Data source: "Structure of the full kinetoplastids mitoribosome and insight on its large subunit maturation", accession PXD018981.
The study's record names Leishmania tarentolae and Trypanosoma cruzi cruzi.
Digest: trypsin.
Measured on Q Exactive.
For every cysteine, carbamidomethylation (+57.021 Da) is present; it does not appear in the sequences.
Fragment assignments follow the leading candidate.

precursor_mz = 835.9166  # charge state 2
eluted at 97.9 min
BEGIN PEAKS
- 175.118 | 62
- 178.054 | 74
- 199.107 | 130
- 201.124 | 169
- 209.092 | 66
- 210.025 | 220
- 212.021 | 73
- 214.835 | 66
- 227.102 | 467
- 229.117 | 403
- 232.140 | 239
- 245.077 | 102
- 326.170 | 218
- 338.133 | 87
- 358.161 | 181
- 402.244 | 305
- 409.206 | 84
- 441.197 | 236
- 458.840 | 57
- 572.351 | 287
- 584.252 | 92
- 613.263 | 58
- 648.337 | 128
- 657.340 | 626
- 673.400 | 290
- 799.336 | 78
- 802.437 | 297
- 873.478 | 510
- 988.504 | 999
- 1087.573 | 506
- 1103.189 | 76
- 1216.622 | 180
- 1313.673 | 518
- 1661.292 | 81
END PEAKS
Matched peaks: y1 = 175.118, y2 = 232.140, y4 = 402.244, y6 = 572.351, y7 = 673.400, y8 = 802.437, y9 = 873.478, y10 = 988.504, y11 = 1087.573, y12 = 1216.622, y13 = 1313.673, y13 2+ = 657.340, b2 = 229.117, b3 = 358.161, b5 = 584.252, y13-H2O 2+ = 648.337, a2 = 201.124, int EP-CO = 199.107, int EP-H2O = 209.092, int EP = 227.102, int DE = 245.077, int PEV = 326.170, int PEVD = 441.197
Sequence: IDEPEVDAETGIAVGR - firm, 99%
Mods: none | Formula: C70H115N19O28 | Calculated mass: 1669.8159 Da | Share of listed intensity explained: 88% | Bonds covered: 12 of 15 | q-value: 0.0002 | Residues the ladder does not order: I1-D2, G11-I12, A13-V14